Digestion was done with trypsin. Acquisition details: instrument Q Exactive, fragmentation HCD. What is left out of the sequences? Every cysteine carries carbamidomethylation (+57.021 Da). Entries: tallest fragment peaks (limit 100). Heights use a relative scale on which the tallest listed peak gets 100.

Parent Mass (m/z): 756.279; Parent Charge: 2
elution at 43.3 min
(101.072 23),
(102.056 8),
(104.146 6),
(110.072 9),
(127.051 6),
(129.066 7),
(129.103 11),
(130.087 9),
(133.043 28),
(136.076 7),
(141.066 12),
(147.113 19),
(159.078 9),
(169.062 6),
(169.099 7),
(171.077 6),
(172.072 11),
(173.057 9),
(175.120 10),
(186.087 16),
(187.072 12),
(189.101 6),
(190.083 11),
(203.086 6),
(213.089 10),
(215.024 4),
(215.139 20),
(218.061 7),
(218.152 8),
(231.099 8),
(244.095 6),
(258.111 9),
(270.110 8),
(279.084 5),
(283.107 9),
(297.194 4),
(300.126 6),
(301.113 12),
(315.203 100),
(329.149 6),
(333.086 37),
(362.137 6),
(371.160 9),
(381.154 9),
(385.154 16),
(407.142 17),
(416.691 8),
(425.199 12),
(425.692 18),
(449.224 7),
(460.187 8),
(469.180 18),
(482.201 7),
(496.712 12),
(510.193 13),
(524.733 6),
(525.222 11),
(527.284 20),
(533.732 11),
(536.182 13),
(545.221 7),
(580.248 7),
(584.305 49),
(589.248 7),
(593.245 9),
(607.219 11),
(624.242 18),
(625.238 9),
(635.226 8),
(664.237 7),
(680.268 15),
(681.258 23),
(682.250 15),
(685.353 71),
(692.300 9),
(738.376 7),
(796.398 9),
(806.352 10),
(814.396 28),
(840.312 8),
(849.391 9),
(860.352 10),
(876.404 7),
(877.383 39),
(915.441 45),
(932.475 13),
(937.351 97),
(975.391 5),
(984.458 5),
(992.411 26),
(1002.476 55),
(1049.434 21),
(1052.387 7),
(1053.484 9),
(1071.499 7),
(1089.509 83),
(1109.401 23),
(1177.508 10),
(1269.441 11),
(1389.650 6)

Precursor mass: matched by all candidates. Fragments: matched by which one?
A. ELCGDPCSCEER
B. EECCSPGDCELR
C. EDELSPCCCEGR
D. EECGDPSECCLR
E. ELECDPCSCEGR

Answer: A (ELCGDPCSCEER). Series b and y, matched ions: 11 for A, 2 for B, 1 for C, 1 for D and 3 for E.

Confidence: 99%
Marked peaks: 102.056 = a1 | 133.043 = imm(C(cam)) | 175.120 = y1 | 215.139 = a2 | 385.154 = b3-H2O | 460.187 = b4 | 469.180 = y7++ | 593.245 = y4 | 635.226 = y10++ | 680.268 = y5 | 840.312 = y6 | 937.351 = y7 | 1052.387 = y8 | 1109.401 = y9 | 1269.441 = y10